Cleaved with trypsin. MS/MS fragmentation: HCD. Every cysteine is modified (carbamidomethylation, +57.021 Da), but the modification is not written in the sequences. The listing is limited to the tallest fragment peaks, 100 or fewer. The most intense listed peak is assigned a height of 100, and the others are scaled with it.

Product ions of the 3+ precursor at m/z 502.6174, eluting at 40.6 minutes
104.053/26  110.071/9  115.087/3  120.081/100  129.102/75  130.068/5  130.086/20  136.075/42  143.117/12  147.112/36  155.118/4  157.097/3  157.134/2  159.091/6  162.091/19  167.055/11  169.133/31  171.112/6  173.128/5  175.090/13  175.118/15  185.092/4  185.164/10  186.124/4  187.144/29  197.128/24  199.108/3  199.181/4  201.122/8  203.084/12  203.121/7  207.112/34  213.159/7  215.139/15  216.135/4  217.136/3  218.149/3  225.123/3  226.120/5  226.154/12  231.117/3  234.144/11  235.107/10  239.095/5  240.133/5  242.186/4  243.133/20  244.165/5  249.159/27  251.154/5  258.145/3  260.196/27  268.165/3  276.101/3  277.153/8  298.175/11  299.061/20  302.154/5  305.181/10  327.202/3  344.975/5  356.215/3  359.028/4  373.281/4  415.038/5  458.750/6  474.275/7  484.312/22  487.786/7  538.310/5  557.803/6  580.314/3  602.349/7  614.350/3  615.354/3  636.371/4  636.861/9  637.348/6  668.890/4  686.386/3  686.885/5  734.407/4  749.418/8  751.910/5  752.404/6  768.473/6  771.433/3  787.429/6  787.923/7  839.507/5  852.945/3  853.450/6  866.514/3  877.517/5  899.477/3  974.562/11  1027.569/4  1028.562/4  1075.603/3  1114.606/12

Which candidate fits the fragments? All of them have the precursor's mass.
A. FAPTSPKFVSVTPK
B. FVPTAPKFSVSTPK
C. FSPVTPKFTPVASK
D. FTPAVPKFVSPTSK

C

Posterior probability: 0.99
Fragment assignments:
Imm-F: 120.08
y1-H2O: 129.10
y1: 147.11
a2: 207.11
y1-NH3: 130.09
y9: 974.56
internal PVT: 298.18
y2: 234.14
b2: 235.11
y3: 305.18
y7: 749.42
y6: 602.35
y9^2+: 487.79
y8: 877.52
y10^2+: 538.31
internal VAS-H2O: 240.13
y5^2+: 251.15
y2-H2O: 216.14
y12^2+: 636.37
internal PVA: 268.17
internal VAS: 258.15
internal TPK: 327.20
y10: 1075.60